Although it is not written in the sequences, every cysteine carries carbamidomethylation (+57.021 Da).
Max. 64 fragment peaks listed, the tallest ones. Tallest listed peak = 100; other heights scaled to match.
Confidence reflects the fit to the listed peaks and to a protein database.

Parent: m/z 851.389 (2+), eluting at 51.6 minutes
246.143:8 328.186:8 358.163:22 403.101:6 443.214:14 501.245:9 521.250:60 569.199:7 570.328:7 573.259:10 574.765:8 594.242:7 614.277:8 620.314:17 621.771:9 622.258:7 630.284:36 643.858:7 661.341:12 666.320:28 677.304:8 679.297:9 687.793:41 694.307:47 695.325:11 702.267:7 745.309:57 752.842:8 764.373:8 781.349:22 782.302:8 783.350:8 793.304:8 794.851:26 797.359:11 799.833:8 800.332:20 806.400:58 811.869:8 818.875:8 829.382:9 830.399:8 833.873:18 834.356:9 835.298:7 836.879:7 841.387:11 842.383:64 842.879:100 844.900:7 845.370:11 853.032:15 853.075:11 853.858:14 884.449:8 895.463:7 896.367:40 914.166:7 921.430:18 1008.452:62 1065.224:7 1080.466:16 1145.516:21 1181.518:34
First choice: IVDDNHSDWVSCVR (99%)
Modifications: only the fixed ones
Elemental formula: C71H108N22O25S
Monoisotopic mass: 1700.7577 Da
Explained intensity: 65%
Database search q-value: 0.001
Observed mass: 1700.763 Da
Cleavage: one end was not made by the enzyme
Order not fixed by the main ion series: S11-R14
Explained peaks:
246.143 8 none
328.186 8 b3+
358.163 22 none
403.101 6 none
443.214 14 b4+
501.245 9 none
521.250 60 y4+
569.199 7 none
570.328 7 none
573.259 10 y9++
574.765 8 none
594.242 7 none
614.277 8 none
620.314 17 y5+
621.771 9 y10-NH3++
622.258 7 none
630.284 36 y10++
643.858 7 none
661.341 12 none
666.320 28 a6+
677.304 8 none
679.297 9 none
687.793 41 y11++
694.307 47 b6+
695.325 11 none
702.267 7 none
745.309 57 y12++
752.842 8 none
764.373 8 none
781.349 22 b7+
782.302 8 none
783.350 8 none
793.304 8 none
794.851 26 y13++
797.359 11 none
799.833 8 none
800.332 20 none
806.400 58 y6+
811.869 8 none
818.875 8 none
829.382 9 none
830.399 8 none
833.873 18 none
834.356 9 none
835.298 7 none
836.879 7 none
841.387 11 none
842.383 64 precursor-H2O++
842.879 100 precursor-NH3++
844.900 7 none
845.370 11 none
853.032 15 none
853.075 11 none
853.858 14 none
884.449 8 none
895.463 7 none
896.367 40 b8+
914.166 7 none
921.430 18 y7+
1008.452 62 y8+
1065.224 7 none
1080.466 16 none
1145.516 21 y9+
1181.518 34 b10+

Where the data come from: The sample was obtained from Adineta vaga. Recorded for this sample: material: whole animal soluble protein extract. Cleavage enzyme: trypsin. Spectra from timsTOF Pro.